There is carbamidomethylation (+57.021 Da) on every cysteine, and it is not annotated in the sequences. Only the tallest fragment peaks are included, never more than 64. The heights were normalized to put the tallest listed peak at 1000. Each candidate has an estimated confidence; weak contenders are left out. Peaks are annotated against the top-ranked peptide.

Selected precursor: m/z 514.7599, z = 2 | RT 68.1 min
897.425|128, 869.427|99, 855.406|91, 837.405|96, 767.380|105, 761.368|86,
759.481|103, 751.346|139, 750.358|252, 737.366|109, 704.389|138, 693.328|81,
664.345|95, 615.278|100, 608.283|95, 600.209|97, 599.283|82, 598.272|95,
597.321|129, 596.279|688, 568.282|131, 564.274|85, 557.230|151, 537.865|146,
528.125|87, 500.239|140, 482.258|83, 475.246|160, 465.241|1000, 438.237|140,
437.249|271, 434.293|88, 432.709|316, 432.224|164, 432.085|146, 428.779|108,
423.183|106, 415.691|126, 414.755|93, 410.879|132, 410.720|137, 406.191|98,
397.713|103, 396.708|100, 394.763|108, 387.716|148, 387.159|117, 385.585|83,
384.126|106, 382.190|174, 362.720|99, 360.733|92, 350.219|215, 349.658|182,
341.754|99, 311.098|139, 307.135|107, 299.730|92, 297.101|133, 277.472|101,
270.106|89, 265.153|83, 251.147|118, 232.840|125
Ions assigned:
564.27,y5+
465.24,b4+
596.28,b5+ +M
693.33,b6+ +P
750.36,b7+ +G
897.43,b8+ +F
437.25,a4+
568.28,a5+
869.43,a8+
Suggested sequence: DVLHMPGFL (0.95)
Mods: none; Molecular formula: C48H73N11O12S; Mass error: -10.5 ppm; Intensity explained: 29%; Bonds covered: 5 of 8; Residues whose order the peaks leave open: D1-H4

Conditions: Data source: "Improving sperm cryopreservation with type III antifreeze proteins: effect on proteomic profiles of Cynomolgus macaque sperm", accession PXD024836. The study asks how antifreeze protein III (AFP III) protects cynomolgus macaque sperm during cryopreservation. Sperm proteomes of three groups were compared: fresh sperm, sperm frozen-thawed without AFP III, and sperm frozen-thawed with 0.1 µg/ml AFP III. Conditions of this sample: organism: Macaca fascicularis; material: sperm. Enzyme: trypsin. Note that the instrument was timsTOF Pro.